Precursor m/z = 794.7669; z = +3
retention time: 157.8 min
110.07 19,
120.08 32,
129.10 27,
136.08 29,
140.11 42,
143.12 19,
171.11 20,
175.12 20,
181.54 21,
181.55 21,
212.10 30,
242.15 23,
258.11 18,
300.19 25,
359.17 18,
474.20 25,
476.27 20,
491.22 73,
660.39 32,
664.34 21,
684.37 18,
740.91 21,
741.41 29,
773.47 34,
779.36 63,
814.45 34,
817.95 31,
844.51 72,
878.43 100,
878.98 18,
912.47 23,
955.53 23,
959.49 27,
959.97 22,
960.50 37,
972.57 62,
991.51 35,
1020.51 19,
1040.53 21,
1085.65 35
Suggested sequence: VAQEKDQLQEQLQALK[Propionyl]ESLK [0.40]
Observed mass: 2381.279 Da
Annotated peaks:
mz,ion
476.27,y_4
660.39,y_5 +K[Propionyl]
773.47,y_6 +L
844.51,y_7 +A
972.57,y_8 +Q
1085.65,y_9 +L
171.11,b_2 +VA
912.47,b_8
1040.53,b_9 +Q
129.10,y_1-H2O
955.53,y_8-NH3
143.12,a_2

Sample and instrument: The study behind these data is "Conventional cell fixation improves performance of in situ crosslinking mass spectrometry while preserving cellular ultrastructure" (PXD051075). The study's record names Escherichia coli and Homo sapiens. The sample: strain: A549; material: cells; treatment: 4% formaldehyde fixation; dose: 1 mM labeling reagent; time: 30 min labeling; medium: Ham's F-12K with 10% FBS. Proteins were digested with trypsin. Spectra from Orbitrap Eclipse, fragmentation method HCD.